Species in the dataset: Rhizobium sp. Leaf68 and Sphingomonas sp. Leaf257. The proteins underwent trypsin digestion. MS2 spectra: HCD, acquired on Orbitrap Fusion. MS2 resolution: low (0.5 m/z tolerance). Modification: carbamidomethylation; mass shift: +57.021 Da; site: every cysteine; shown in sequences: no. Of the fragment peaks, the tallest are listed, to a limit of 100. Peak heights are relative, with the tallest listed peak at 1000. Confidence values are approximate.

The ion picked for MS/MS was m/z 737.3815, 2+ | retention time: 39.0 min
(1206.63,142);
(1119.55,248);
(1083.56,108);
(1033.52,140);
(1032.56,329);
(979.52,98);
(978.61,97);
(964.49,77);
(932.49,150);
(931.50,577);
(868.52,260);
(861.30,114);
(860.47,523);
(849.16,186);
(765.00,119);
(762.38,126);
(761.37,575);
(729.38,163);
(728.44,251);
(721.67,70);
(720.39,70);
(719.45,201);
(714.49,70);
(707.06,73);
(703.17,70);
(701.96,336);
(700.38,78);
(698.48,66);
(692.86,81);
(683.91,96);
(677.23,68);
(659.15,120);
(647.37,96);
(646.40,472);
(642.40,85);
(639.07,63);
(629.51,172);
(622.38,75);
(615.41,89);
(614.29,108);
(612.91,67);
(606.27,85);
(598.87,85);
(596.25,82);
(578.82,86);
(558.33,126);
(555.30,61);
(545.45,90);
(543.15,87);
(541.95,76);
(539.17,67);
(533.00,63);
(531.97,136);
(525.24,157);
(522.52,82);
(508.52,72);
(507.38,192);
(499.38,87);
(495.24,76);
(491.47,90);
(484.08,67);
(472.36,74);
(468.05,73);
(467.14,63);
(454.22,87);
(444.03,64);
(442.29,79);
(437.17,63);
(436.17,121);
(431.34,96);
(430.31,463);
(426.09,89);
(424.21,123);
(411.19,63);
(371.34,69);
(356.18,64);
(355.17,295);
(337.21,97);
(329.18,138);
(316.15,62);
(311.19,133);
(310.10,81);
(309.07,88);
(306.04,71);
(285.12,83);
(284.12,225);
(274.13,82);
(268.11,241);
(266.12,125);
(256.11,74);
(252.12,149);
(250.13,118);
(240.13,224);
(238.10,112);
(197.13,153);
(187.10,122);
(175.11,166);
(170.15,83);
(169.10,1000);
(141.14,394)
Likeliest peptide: APVSSTAVDTN[Deamidated]GVVR [0.98]
Chemical formula: C61H104N18O24 | Intensity explained: 56% | Protein: TonB-dependent receptor (HKX05_19900, A0A7Y7QYJ5) | Residues: 330-344
Fragment annotation: a2 = 141.14 | b2 = 169.10 | y1 = 175.11 | a3 = 240.13 | b3-H2O = 250.13 | y2-H2O = 256.11 | b3 = 268.11 | y2 = 274.13 | b4-H2O = 337.21 | b4 = 355.17 | b5-H2O = 424.21 | y4 = 430.31 | y4+i = 431.34 | b5 = 442.29 | b6-H2O = 525.24 | b6 = 543.15 | y5 = 545.45 | b7-H2O = 596.25 | b7 = 614.29 | y6 = 646.40 | y6+i = 647.37 | y14^2 = 701.96 | precursor-H2O^2 = 728.44 | y7 = 761.37 | y7+i = 762.38 | y8 = 860.47 | y8+i = 861.30 | y9 = 931.50 | y9+i = 932.49 | y10 = 1032.56 | y10+i = 1033.52 | b12-H2O = 1083.56 | y11 = 1119.55 | y12 = 1206.63